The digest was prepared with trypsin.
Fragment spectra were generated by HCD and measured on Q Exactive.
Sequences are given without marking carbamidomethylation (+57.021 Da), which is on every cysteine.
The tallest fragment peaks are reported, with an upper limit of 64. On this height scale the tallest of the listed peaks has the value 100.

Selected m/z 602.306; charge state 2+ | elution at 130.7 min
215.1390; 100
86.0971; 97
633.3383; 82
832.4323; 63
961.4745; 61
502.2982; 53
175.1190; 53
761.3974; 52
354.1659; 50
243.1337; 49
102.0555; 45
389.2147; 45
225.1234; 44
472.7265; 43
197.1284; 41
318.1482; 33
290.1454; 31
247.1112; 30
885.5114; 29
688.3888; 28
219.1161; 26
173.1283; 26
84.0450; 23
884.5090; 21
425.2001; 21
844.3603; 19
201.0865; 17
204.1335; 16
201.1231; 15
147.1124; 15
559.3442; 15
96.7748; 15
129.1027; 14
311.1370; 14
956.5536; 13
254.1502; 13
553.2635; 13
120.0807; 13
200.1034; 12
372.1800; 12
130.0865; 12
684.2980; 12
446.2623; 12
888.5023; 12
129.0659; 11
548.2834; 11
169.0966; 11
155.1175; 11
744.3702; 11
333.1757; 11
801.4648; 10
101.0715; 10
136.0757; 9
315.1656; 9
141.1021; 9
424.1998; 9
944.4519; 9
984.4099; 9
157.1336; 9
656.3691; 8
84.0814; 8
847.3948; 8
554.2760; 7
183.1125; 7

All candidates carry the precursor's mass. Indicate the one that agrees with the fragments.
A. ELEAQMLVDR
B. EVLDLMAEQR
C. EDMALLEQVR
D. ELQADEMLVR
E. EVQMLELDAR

A. Matching b and y ions: 10 for A, 1 for B, 1 for C, 3 for D and 1 for E.

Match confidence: confident, 99%
Peak annotations: 175.1190: y1 | 290.1454: y2 | 389.2147: y3 | 502.2982: y4 | 633.3383: y5 | 761.3974: y6 | 832.4323: y7 | 961.4745: y8 | 243.1337: b2 | 372.1800: b3 | 744.3702: y6-NH3 | 944.4519: y8-NH3 | 472.7265: y8-NH3++ | 225.1234: b2-H2O | 354.1659: b3-H2O | 425.2001: b4-H2O | 553.2635: b5-H2O | 684.2980: b6-H2O | 102.0555: a1 | 215.1390: a2 | 200.1034: int. AQ | 201.0865: int. EA | 84.0450: immonium E-H2O | 86.0971: immonium L/I | 101.0715: immonium Q